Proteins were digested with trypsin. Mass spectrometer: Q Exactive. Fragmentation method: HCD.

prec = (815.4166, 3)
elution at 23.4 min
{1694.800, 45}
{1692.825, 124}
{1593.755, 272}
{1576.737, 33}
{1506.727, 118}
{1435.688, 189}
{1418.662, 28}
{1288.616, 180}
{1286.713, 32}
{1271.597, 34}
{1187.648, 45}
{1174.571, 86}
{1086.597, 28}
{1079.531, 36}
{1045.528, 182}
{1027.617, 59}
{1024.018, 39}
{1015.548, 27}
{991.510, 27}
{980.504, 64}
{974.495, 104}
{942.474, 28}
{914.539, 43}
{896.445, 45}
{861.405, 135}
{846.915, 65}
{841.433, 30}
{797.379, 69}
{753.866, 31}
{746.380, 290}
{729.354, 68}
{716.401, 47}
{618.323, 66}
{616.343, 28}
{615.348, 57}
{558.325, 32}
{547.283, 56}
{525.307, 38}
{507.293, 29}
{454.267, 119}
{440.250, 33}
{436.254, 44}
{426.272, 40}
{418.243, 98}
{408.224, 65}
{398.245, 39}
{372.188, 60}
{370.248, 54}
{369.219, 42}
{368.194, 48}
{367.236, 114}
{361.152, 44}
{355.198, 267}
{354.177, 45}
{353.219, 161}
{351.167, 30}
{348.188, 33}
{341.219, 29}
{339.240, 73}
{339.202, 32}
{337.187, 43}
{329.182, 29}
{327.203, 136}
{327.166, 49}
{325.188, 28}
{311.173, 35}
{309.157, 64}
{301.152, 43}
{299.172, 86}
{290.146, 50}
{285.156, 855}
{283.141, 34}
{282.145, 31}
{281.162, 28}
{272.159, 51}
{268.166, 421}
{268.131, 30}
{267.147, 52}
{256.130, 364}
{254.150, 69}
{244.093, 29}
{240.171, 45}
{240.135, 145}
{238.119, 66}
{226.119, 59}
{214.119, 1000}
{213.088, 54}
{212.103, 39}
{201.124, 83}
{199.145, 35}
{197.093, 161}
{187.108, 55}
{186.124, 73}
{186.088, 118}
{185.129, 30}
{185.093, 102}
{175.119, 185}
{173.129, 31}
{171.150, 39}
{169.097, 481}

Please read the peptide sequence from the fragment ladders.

The uncharged mass of the precursor at m/z 815.4166 (3+) is 2443.228 Da.

Beginning at water plus a proton (19.018), read the y ions from the C-terminus:
y1 175.119: +156.101 = R
y2 290.146: +115.027 = D
y3 418.243: +128.097 = K
y4 547.283: +129.040 = E
y5 618.323: +71.040 = A
y6 746.380: +128.057 = Q
y7 861.405: +115.025 = D
y8 974.495: +113.090 = L/I
y9 1045.528: +71.033 = A
y10 1174.571: +129.043 = E
y11 1288.616: +114.045 = N
y12 1435.688: +147.072 = F
y13 1506.727: +71.039 = A
y14 1593.755: +87.028 = S
y15 1692.825: +99.070 = V
Subtracting the last y ion from MH+: 751.41 = an unresolved gap

b fragments, read from the N-terminus, starting with one proton (1.007):
b2 214.119: +213.112 = a gap that fits G + R, or N + V (order open)
b3 285.156: +71.037 = A
b4 398.245: +113.089 = L/I

The complement of y 1692.825 lies 354.17 from b 398.245: an unresolved gap

So far the sequence reads [213.112 Da]AL[354.17 Da]VSAFNEALDQAEKDR, with masses in place of the unread parts. Any L could be I.

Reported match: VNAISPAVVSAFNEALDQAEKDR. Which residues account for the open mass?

213.112: VN, 213.111 by calculation
354.17: SPAV, 354.190 by calculation
Whole peptide: calculated 2443.234 Da, measured 2443.228.

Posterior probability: 99%
What each peak is: {"214.12": "b2+", "285.16": "b3+", "169.10": "int(PA)", "268.17": "int(PAV)", "256.13": "int(SPA)", "746.38": "y6+", "1593.76": "y14+", "355.20": "int(SPAV)", "1435.69": "y12+", "175.12": "y1+", "1045.53": "y9+", "1288.62": "y11+", "197.09": "b2-NH3+", "861.41": "y7+", "1692.83": "y15+", "454.27": "int(PAVVS)", "186.09": "int(NA)", "1506.73": "y13+", "367.24": "int(PAVV)", "974.50": "y8+", "185.09": "int(SP)", "418.24": "y3+", "1174.57": "y10+", "299.17": "int(NAI)", "201.12": "int(IS)", "186.12": "a2+", "254.15": "int(AIS-H2O)", "797.38": "y14++", "729.35": "y6-NH3+", "238.12": "int(SPA-H2O)", "618.32": "y5+", "846.92": "y15++", "980.50": "y18++", "547.28": "y4+", "187.11": "int(VS)", "370.25": "a4+", "267.15": "b3-H2O+", "272.16": "int(AIS)", "290.15": "y2+", "896.45": "y16++", "301.15": "y5-NH3++", "171.15": "int(VV-CO)", "1024.02": "y19++", "398.25": "b4+", "525.31": "int(PAVVSA)", "311.17": "int(AEK-H2O)", "199.15": "int(VV)", "1271.60": "y11-NH3+", "1576.74": "y14-NH3+", "753.87": "y13++", "173.13": "int(IS-CO)", "268.13": "b3-NH3+", "185.13": "int(AI)", "329.18": "int(AEK)", "244.09": "int(NE)", "1418.66": "y12-NH3+"}